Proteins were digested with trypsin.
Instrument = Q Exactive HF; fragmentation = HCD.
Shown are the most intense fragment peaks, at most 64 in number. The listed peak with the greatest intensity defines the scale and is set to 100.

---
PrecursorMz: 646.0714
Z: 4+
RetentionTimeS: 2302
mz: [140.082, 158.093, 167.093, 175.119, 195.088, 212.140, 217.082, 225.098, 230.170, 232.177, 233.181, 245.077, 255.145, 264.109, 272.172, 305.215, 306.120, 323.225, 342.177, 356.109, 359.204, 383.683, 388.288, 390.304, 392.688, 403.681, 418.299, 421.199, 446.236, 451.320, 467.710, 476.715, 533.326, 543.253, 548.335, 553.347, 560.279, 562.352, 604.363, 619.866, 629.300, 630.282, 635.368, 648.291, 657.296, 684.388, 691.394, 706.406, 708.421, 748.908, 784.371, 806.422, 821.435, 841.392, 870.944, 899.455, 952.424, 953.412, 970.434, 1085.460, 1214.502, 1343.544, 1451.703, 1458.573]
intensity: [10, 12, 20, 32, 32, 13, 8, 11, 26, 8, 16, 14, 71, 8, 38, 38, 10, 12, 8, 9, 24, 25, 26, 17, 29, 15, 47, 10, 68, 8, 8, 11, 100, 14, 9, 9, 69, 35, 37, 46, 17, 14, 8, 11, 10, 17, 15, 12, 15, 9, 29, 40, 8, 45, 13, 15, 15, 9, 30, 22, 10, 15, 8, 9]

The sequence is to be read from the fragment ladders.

The neutral mass of the precursor (m/z 646.0714, 4+) is 2580.256 Da.

y-ion series, C-terminus onward, starting at 19.018 (water plus a proton):
y1 175.119: +156.101 = R
y2 272.172: +97.053 = P
y3 359.204: +87.032 = S
y4 446.236: +87.032 = S
y5 560.279: +114.043 = N
y7 784.371: +224.092 = a gap (could be H + S, in either order)
y8 841.392: +57.021 = G
y9 970.434: +129.042 = E
y10 1085.460: +115.026 = D
y11 1214.502: +129.042 = E
y12 1343.544: +129.042 = E
y13 1458.573: +115.029 = perhaps D
From the final y ion to the full peptide (MH+): 1122.69 = a gap that this step does not resolve

b ladder, starting at 1.007 for a proton, read from the N-terminus:
b1 418.299: +417.292 = L/I with the terminal +304.21
b2 533.326: +115.027 = D
b3 604.363: +71.037 = A
b4 691.394: +87.031 = S

Across the two ladders, b 691.394 to the complement of y 1458.573: 432.30 = K(+304.21)

So far the sequence reads [+304.2071]-LDASK[+304.2071]<115.029>EEDEG<224.092>NSSPR, with masses in place of the unread parts. Leu and Ile weigh the same, so both are written L.

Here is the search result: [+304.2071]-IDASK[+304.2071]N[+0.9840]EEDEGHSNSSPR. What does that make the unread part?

The gap of 115.029 is N[+0.9840], calculated 115.027.
The gap of 224.092 is HS, calculated 224.091.
Whole peptide: calculated 2580.255 Da, measured 2580.256.

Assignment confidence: 99%
Assignments:
158.093 y1-NH3
167.093 int GH-CO
175.119 y1
195.088 int GH
217.082 int N[+0.9840]E-CO
225.098 int HS
245.077 int N[+0.9840]E
255.145 y2-NH3
272.172 y2
305.215 cleaved tag
342.177 y3-NH3
359.204 y3
383.683 y7-H2O²⁺
390.304 a1
392.688 y7²⁺
418.299 b1
421.199 y8²⁺
446.236 y4
476.715 y9-H2O²⁺
533.326 b2
543.253 y5-NH3
548.335 int K[+304.2071]N[+0.9840]
553.347 b5-H2O²⁺
560.279 y5
562.352 b5²⁺
604.363 b3
619.866 b6²⁺
629.300 y6-H2O
630.282 y6-NH3
635.368 int SK[+304.2071]N[+0.9840]
684.388 b7²⁺
691.394 b4
706.406 int DASK[+304.2071]
748.908 b8²⁺
784.371 y7
806.422 b9²⁺
841.392 y8
870.944 b10²⁺
899.455 b11²⁺
952.424 y9-H2O
953.412 y9-NH3
970.434 y9
1085.460 y10
1214.502 y11
1343.544 y12
1458.573 y13